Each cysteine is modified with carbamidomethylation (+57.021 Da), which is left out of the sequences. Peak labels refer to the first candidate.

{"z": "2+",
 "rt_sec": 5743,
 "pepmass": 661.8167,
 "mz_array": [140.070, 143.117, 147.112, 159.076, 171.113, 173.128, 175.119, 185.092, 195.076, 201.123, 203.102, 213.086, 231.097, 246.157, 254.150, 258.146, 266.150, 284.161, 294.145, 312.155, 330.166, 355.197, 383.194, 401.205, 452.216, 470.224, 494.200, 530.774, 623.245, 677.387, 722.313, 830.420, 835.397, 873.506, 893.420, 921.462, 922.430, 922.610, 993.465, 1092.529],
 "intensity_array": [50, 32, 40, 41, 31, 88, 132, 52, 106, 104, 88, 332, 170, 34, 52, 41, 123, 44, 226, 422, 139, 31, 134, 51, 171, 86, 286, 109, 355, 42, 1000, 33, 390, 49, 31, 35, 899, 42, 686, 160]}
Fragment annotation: none made
Likeliest peptide: not identified

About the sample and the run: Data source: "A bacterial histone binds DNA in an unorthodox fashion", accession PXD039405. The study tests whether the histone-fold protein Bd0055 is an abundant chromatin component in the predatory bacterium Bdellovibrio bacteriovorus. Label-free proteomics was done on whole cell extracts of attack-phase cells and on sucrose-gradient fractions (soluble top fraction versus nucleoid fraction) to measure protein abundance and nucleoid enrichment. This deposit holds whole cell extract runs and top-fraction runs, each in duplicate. Conditions of this sample: organism: Bdellovibrio bacteriovorus; material: cells; extract: whole cell extract; method: Q Exactive, HCD, 120 min gradient. The proteins underwent trypsin digestion. Fragmentation by HCD.